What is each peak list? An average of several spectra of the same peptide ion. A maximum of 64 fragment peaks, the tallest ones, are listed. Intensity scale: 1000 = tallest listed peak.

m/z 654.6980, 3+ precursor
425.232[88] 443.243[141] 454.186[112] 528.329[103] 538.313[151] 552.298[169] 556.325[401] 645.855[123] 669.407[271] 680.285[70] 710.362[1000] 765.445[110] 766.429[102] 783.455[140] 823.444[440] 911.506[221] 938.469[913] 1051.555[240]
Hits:
  VLTELLNQLDIGTYEIK | 0.99
Mods: none
Chemical formula: C89H148N20O29
Cleavages seen: 9 of 16
Order taken from the database: V1-E4, G12-T13, Y14-K17
Ions assigned: 552.298: y4, 710.362: y6, 823.444: y7, 938.469: y8, 1051.555: y9, 443.243: b4, 556.325: b5, 669.407: b6, 783.455: b7, 911.506: b8, 425.232: b4-H2O, 538.313: b5-H2O, 765.445: b7-H2O, 766.429: b7-NH3, 528.329: a5

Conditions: This one is from Zea mays. Peptide fragmentation: CID.